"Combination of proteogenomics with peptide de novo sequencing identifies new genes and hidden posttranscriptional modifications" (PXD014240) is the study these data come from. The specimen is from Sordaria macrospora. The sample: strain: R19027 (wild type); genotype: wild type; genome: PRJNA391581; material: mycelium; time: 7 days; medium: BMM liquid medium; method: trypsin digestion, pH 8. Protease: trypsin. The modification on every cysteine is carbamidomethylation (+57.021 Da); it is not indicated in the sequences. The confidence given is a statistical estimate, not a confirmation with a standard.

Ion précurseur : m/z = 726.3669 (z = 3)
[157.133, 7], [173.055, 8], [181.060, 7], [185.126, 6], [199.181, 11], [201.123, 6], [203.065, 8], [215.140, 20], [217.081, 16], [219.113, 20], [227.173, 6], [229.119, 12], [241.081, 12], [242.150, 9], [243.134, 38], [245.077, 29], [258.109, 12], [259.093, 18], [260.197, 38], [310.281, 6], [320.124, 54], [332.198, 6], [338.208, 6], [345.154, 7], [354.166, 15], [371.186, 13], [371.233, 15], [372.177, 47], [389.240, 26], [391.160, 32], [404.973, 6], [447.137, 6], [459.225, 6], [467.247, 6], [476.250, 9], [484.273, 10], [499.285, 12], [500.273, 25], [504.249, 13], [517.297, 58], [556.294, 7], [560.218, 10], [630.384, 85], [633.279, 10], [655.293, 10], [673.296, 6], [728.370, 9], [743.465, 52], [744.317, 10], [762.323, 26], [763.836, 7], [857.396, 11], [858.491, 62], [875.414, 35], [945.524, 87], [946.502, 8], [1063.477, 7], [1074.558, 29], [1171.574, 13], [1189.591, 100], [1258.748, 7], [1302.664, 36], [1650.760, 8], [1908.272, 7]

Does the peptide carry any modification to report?
No reportable modification.

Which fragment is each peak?
mz,ion
260.197,y2 +LK
389.240,y3 +E
517.297,y4 +Q
630.384,y5 +I
743.465,y6 +L
858.491,y7 +D
945.524,y8 +S
1074.558,y9 +E
1189.591,y10 +D
1302.664,y11 +L
173.055,b2 +GD
320.124,b3 +F
391.160,b4 +A
504.249,b5 +L
633.279,b6 +E
762.323,b7 +E
875.414,b8 +L
371.233,y3-H2O
499.285,y4-H2O
500.273,y4-NH3
1171.574,y10-H2O
744.317,b7-H2O
857.396,b8-H2O
476.250,a5
157.133,internal-AL-CO
185.126,internal-AL
199.181,internal-LL-CO
201.123,internal-LD-CO
203.065,internal-SD
215.140,internal-LE-CO
217.081,internal-ES
219.113,internal-FA
227.173,internal-LL
229.119,internal-LD
241.081,internal-EE-H2O
242.150,internal-IQ
243.134,internal-LE
245.077,internal-DE
258.109,internal-QE
259.093,internal-EE
332.198,internal-FAL
354.166,internal-LEE-H2O
372.177,internal-LEE
447.137,internal-DESD
484.273,internal-LIQE

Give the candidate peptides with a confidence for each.
GDFALEELLDESDLIQELK (almost certain)

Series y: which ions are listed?
y2, y3, y4, y5, y6, y7, y8, y9, y10 and y11.

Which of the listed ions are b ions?
b2, b3, b4, b5, b6, b7 and b8.

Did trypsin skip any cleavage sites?
No, none.

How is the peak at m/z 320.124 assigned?
At m/z 320.124 the ion is b3, which denotes the first 3 residues (GDF), charge 1+.